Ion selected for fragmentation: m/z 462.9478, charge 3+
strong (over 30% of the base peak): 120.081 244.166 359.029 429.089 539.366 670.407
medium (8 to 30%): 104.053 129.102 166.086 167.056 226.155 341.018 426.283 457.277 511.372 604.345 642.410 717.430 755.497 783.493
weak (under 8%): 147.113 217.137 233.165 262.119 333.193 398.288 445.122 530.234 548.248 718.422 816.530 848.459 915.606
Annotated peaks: y1 +K at 147.113; y2 +P at 244.166; y5 +GGV at 457.277; y6 +F at 604.345; y7 +L at 717.430; b4 at 426.283; b5 +L at 539.366; b6 +M at 670.407; b7 +L at 783.493; y1-H2O at 129.102; y2-H2O at 226.155; a4 at 398.288; a5 at 511.372; a6 at 642.410; a7 at 755.497; internal FGG at 262.119; immonium M at 104.053; immonium F at 120.081
Suggested sequence: RGVLLMLFGGVPK (confidence 99%)
Mods: none
Elemental formula: C65H111N17O14S
Theoretical neutral mass: 1385.8217 Da
Mass error: -0.1 ppm
Explained intensity: 64%
Cleavages seen: 7 of 12
Taxon: Mus musculus
Order not shown by the fragments: R1-L4, G9-V11

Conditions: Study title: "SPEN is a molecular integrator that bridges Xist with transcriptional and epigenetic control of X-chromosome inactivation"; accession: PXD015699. In terms of species, the sample is from Mus musculus. The sample: material: nuclear extract; extract: GFP-trap immunoprecipitate. Cleaved with trypsin. The peptide ions were fragmented by HCD; the mass spectrometer was Q Exactive HF-X.